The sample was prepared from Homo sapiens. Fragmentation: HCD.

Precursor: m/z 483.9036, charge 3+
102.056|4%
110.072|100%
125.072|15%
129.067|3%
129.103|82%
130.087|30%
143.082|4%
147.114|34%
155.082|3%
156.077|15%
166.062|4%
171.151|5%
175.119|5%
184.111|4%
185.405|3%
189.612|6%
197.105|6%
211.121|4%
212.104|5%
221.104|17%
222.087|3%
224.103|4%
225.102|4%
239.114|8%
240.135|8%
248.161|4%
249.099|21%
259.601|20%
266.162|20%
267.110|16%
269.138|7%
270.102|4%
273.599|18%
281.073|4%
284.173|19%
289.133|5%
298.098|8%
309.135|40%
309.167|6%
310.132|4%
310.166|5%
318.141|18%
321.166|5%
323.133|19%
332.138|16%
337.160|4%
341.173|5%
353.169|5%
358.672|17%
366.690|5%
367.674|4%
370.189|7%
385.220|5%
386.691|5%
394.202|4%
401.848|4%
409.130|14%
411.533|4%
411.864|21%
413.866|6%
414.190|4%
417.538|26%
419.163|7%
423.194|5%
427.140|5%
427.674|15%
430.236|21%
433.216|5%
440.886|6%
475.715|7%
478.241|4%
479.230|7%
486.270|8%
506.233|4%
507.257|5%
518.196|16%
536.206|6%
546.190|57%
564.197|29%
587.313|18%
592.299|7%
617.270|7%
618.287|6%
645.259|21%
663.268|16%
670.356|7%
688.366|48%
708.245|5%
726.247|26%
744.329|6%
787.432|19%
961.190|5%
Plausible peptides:
1) EHC(+57.02)HVVTTTTHK - 99%
Modifications: carbamidomethylation on C3
Chemical formula: C60H96N20O20S
Calculated monoisotopic mass: 1448.6830 Da
Precursor error: +4.1 ppm
Backbone bonds with an ion: 11 of 11
Protein match: Serine hydroxymethyltransferase, cytosolic (SHMT1, P34896)
Residues: 246-257
Organism: Homo sapiens
Observed mass: 1448.689 Da
Order not fixed by the main ion series: none
Fragment annotation: 147.114: y_1, 284.173: y_2, 385.220: y_3, 486.270: y_4, 587.313: y_5, 688.366: y_6, 787.432: y_7, 592.299: y_10(2+), 440.886: y_11(3+), 267.110: b_2, 427.140: b_3, 564.197: b_4, 663.268: b_5, 332.138: b_5(2+), 129.103: y_1-H2O, 130.087: y_1-NH3, 266.162: y_2-H2O, 184.111: y_3-H2O(2+), 670.356: y_6-H2O, 249.099: b_2-H2O, 409.130: b_3-H2O, 546.190: b_4-H2O, 273.599: b_4-H2O(2+), 645.259: b_5-H2O, 323.133: b_5-H2O(2+), 744.329: b_6-H2O, 423.194: b_7-H2O(2+), 102.056: a_1, 239.114: a_2, 536.206: a_4, 270.102: int. HC(+57.02)-CO, 298.098: int. HC(+57.02), 110.072: H immonium